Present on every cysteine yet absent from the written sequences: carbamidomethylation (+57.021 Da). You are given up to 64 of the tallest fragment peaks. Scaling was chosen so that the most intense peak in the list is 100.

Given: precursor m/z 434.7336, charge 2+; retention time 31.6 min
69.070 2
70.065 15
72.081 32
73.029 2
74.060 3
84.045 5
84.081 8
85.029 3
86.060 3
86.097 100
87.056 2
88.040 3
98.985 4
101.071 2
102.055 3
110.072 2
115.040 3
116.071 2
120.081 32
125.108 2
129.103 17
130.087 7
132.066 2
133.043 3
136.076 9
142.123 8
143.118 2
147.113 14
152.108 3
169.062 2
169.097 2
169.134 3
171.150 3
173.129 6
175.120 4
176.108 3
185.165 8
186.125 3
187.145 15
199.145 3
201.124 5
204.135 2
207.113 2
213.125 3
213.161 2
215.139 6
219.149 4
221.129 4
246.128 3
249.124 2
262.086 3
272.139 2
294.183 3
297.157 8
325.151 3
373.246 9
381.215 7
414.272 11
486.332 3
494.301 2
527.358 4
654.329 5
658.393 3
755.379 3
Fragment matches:
- 147.113: y1 +K
- 294.183: y2 +F
- 381.215: y3 +S
- 494.301: y4 +I
- 654.329: y5 +C
- 755.379: y6 +T
- 215.139: b2 +LT
- 129.103: y1-H2O
- 130.087: y1-NH3
- 187.145: a2
- 173.129: int. IS-CO
- 201.124: int. IS
- 262.086: int. TC
- 74.060: imm. T
- 84.081: imm. K-NH3
- 86.097: imm. L/I
- 120.081: imm. F
- 133.043: imm. C(cam)
Match: LTCISFK
How sure: 98%
Competing matches: none
Modifications: only the fixed ones

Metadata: The sample: organism: Arabidopsis thaliana; strain: Columbia; material: submerged culture medium; genotype: wild type; medium: B5 liquid medium with 1% sucrose; extract: Lys-C/trypsin digest. The digesting enzyme was trypsin. MS/MS on Q Exactive, fragmentation by HCD.